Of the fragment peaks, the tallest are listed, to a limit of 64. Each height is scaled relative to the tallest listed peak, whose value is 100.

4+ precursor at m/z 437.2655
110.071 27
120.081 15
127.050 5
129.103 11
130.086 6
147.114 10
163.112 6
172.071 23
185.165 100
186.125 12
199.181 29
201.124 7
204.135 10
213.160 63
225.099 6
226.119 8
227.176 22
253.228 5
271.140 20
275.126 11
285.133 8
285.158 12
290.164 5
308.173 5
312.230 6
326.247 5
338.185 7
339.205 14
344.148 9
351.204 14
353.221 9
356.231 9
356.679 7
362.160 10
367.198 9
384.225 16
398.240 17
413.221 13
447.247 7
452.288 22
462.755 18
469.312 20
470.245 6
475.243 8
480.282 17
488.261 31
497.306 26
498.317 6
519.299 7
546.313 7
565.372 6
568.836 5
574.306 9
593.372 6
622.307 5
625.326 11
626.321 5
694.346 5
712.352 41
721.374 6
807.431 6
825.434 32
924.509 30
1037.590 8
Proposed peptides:
* LLGNVLVIVLSHHFGK (99%)
Modifications: none; Calculated mass: 1745.0352 Da; Matched intensity: 83%; Bond coverage: 13 of 15; Observed mass: 1745.033 Da; Residues the ladder does not order: G3-N4
Fragment assignments:
110.071 27 imm(H)
120.081 15 imm(F)
127.050 5 ?
129.103 11 y1-H2O
130.086 6 y1-NH3
147.114 10 y1
163.112 6 ?
172.071 23 GN internal
185.165 100 VL-CO internal
186.125 12 y2-H2O
199.181 29 a2
201.124 7 LS internal
204.135 10 y2
213.160 63 VL internal
225.099 6 SH internal
226.119 8 ?
227.176 22 b2
253.228 5 ?
271.140 20 GNV internal
275.126 11 HH internal
285.133 8 HF internal
285.158 12 LGN internal
290.164 5 ?
308.173 5 ?
312.230 6 VLV internal
326.247 5 LVI internal
338.185 7 LSH internal
339.205 14 ?
344.148 9 SHH-H2O internal
351.204 14 y3
353.221 9 ?
356.231 9 ?
356.679 7 y6++
362.160 10 SHH internal
367.198 9 ?
384.225 16 LGNV internal
398.240 17 b4
413.221 13 y7++
447.247 7 ?
452.288 22 ?
462.755 18 y8++
469.312 20 a5
470.245 6 ?
475.243 8 LSHH internal
480.282 17 b5-NH3
488.261 31 y4
497.306 26 b5
498.317 6 ?
519.299 7 y9++
546.313 7 ?
565.372 6 ?
568.836 5 y10++
574.306 9 ?
593.372 6 b6-NH3
622.307 5 ?
625.326 11 y5
626.321 5 ?
694.346 5 y6-H2O
712.352 41 y6
721.374 6 ?
807.431 6 y7-H2O
825.434 32 y7
924.509 30 y8
1037.590 8 y9

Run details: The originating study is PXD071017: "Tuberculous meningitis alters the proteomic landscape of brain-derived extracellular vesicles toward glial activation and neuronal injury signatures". Origin (species): Oryctolagus cuniculus. Sample details: material: brain-derived extracellular vesicles. Enzyme used for proteolysis: trypsin. Acquisition instrument: Orbitrap Exploris 240.